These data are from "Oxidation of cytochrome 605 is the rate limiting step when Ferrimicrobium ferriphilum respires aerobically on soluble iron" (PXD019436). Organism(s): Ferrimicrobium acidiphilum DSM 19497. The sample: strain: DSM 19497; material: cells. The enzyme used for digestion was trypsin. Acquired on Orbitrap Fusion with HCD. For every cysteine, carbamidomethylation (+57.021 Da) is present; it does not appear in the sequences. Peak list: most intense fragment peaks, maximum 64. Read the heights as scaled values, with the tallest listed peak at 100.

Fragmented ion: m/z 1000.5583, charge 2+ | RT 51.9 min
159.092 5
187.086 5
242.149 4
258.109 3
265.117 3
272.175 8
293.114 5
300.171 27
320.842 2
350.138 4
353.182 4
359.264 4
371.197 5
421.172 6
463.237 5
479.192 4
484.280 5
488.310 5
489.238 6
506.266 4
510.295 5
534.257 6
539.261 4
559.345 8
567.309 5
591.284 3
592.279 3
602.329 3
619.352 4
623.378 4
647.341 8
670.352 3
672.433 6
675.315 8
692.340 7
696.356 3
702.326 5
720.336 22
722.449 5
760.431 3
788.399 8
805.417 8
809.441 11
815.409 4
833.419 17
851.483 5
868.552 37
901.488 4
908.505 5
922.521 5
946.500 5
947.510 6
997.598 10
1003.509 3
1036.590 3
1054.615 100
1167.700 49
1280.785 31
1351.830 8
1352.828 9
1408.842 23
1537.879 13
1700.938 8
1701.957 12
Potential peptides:
#1 LWYEGALIGEPVLAELVK [secure, 99%]
Calculated monoisotopic mass: 1999.1030 Da; Mass error: -0.5 ppm; Intensity explained: 77%; Organism: Ferrimicrobium acidiphilum
Fragment assignments: [(159.092, "immonium W"), (242.149, "internal-GAL"), (258.109, "internal-EGA"), (265.117, "internal-YE-CO"), (272.175, "a2"), (293.114, "internal-YE"), (300.171, "b2"), (350.138, "internal-YEG"), (359.264, "y3"), (421.172, "internal-YEGA"), (463.237, "b3"), (479.192, "internal-WYE"), (488.310, "y4"), (510.295, "internal-PVLAE"), (559.345, "y5"), (592.279, "b4"), (623.378, "internal-PVLAEL"), (672.433, "y6"), (692.340, "a6"), (702.326, "b6-H2O"), (720.336, "b6"), (760.431, "y15-H2O++"), (815.409, "b7-H2O"), (833.419, "b7"), (868.552, "y8"), (946.500, "b8"), (947.510, "b8 isotope"), (997.598, "y9"), (1003.509, "b9"), (1036.590, "y10-H2O"), (1054.615, "y10"), (1167.700, "y11"), (1280.785, "y12"), (1351.830, "y13"), (1352.828, "y13 isotope"), (1408.842, "y14"), (1537.879, "y15"), (1700.938, "y16")]